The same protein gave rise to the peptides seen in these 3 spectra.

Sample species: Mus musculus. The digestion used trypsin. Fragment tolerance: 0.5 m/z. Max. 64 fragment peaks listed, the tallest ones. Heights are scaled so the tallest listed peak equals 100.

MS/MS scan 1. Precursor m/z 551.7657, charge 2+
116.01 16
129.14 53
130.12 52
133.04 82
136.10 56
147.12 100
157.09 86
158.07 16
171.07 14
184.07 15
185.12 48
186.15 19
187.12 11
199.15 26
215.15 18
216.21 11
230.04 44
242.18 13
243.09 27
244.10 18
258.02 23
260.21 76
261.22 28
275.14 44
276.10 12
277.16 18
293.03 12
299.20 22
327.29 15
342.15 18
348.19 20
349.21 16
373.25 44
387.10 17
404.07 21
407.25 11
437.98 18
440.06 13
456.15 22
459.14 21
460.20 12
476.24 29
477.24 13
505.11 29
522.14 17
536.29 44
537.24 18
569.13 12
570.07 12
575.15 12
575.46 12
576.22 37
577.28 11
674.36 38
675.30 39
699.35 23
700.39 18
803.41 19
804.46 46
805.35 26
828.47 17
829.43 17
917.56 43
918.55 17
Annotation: y1-H2O (129.14), a1 (133.04), imm Y (136.10), y1 (147.12), y2-H2O (242.18), b2-NH3 (258.02), y2 (260.21), b2 (275.14), y3 (373.25), b3-NH3 (387.10), b3 (404.07), y4 (536.29), y4 isotope (537.24), y5 (699.35), y6 (828.47)
Best candidate: C[Carbamidomethyl]NEYYLLK
Certainty: 99%

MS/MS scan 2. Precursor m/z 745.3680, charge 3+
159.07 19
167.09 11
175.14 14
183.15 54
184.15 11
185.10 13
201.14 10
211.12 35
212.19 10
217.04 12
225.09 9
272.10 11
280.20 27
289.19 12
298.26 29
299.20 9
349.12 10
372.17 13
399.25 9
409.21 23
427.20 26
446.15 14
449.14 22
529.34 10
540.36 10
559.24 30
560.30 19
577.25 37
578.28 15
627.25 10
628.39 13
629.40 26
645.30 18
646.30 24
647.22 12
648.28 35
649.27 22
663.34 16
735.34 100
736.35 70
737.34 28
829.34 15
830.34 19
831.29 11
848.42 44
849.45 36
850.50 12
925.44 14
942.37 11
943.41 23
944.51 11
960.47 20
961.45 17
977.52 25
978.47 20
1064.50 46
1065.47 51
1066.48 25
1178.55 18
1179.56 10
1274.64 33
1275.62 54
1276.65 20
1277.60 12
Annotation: y1 (175.14), y3^2+ (225.09), y2-NH3 (272.10), y2 (289.19), b3 (349.12), b4-NH3 (446.15), y3 (449.14), b10^2+ (529.34), y4-H2O or b5-NH3 (559.24), y4 (577.25), y4 isotope (578.28), b6-H2O (645.30), b6-NH3 (646.30), b6-NH3 isotope (647.22), y5 (648.28), b6 (663.34), y6 (735.34), b16^2+ or b8-H2O (829.34), y7 (848.42), y17^2+ or b9-NH3 (943.41), b9 (960.47), y8 (977.52), y9 (1064.50), y11 (1274.64)
Best candidate: QGYNLSPSIPLSEISAQC[Carbamidomethyl]NR
Certainty: 99%

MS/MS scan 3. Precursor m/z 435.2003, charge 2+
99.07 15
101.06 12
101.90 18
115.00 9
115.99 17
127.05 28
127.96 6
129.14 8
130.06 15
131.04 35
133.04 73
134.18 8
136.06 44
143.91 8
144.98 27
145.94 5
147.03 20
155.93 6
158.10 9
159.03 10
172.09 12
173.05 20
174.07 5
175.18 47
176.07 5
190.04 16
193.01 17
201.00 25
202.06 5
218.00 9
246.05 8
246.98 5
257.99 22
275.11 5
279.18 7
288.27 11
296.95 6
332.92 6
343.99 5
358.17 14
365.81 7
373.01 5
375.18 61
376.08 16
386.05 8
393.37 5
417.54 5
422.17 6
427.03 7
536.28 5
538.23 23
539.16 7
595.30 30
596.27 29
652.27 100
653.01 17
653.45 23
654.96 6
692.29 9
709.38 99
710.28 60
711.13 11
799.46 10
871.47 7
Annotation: a1 (133.04), imm Y (136.06), y1-NH3 (158.10), y1 (175.18), a2 (190.04), b2 (218.00), b3 (275.11), y2 (288.27), y3-NH3 (358.17), y3 (375.18), y3 isotope (376.08), y4 (538.23), y4 isotope (539.16), y5 (595.30), y6 (652.27), y7-NH3 (692.29), y7 (709.38)
Best candidate: C[Carbamidomethyl]GGGYSLR
Certainty: 99%

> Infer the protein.
Coagulation factor XIII B chain (F13b, Q07968).

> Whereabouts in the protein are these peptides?
CGGGYSLR (365-372), CNEYYLLK (426-433), QGYNLSPSIPLSEISAQCNR (489-508).

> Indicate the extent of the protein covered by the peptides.
The sequence coverage is 36 of 669 residues, equal to 5%.